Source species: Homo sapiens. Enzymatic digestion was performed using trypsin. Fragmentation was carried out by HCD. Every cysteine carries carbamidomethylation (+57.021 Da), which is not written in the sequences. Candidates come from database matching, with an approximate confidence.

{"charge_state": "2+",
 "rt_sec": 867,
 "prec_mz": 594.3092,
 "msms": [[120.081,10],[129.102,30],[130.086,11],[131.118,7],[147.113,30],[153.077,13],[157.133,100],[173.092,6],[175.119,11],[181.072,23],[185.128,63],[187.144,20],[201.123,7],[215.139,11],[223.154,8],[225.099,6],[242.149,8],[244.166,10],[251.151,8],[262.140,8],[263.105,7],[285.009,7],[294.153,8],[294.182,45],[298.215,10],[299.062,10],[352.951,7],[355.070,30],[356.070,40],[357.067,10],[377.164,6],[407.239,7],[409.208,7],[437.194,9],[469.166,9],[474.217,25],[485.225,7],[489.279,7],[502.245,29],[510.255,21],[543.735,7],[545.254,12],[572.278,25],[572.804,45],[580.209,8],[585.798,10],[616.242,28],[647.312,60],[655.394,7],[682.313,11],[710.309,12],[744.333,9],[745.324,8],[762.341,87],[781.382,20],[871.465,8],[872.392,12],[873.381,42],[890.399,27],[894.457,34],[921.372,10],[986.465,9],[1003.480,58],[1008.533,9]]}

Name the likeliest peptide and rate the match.
AILQN[Deamidated]HTDFK
Chance of being right: 99%

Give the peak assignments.
m/z 157.133: a2
m/z 762.341: y6
m/z 185.128: b2
m/z 647.312: y5
m/z 1003.480: y8
m/z 294.182: y2
m/z 873.381: y7-NH3
m/z 129.102: y1-H2O
m/z 147.113: y1
m/z 502.245: y8 2+
m/z 890.399: y7
m/z 510.255: y4
m/z 872.392: y7-H2O
m/z 130.086: y1-NH3
m/z 120.081: imm F
m/z 585.798: parent-NH3 2+
m/z 298.215: b3
m/z 469.166: int. N[Deamidated]HTD
m/z 437.194: y7-NH3 2+
m/z 744.333: y6-H2O
m/z 986.465: y8-NH3
m/z 242.149: int. LQ
m/z 409.208: y3

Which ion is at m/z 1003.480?
You are looking at y8 at m/z 1003.480, which corresponds to the last 8 residues (LQNHTDFK), charge 1+.

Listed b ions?
b2 and b3.